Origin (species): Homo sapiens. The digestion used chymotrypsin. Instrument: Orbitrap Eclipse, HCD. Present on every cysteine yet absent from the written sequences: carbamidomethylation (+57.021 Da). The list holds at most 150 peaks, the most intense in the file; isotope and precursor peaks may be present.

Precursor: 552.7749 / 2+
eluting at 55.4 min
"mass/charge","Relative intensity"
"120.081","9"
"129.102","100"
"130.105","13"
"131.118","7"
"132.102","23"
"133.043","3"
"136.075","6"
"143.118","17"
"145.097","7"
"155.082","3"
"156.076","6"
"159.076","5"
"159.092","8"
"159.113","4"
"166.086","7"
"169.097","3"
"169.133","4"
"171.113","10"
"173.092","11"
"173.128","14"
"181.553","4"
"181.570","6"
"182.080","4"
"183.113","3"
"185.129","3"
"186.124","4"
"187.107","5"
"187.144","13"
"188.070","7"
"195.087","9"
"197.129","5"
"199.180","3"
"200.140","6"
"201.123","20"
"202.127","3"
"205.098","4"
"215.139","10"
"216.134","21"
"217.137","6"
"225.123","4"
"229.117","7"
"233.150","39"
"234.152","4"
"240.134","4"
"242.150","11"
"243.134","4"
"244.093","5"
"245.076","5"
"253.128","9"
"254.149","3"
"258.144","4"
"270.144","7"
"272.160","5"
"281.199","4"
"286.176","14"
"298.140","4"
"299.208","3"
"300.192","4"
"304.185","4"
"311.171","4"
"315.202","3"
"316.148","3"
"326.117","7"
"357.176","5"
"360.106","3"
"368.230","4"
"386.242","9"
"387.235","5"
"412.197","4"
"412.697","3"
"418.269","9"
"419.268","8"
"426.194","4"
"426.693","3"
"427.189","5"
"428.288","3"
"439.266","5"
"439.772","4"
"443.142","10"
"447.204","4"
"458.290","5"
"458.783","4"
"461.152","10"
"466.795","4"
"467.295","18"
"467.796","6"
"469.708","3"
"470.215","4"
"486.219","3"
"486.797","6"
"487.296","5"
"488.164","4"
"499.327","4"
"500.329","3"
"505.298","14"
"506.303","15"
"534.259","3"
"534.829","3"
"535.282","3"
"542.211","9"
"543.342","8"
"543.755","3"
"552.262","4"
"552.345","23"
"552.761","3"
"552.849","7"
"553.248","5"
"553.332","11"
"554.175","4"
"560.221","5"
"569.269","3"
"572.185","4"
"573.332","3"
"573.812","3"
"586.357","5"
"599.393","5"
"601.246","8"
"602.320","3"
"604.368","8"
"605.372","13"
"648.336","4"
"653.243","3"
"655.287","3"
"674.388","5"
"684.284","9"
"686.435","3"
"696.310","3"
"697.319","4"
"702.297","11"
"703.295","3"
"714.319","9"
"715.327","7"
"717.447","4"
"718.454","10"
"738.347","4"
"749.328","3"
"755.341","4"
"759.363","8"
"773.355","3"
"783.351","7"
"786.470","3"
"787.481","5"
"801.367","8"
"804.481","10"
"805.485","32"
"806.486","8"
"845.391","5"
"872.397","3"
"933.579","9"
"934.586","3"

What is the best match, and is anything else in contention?
LQDEDTVATL
Estimated probability: 0.99

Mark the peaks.
y2	233.15
y1	132.10
y3-H2O	286.18
b2	242.15
b6	702.30
y2-H2O	215.14
b6-H2O	684.28
b7	801.37
b5	601.25
b7-H2O	783.35
b3	357.18
y8-H2O	845.39
b2-NH3	225.12
y2 iso1	234.15
y3	304.19
b4	486.22
b8	872.40
b6 iso1	703.30
Probable second peptide in the scan: GLKSLVSKGTL, 2+, precursor 551.85. Ions: b2 171.11, b3 299.21, b4 386.24, y4 418.27, b5 499.33, y5 505.30, y6 604.37, y7 717.45, y8 804.48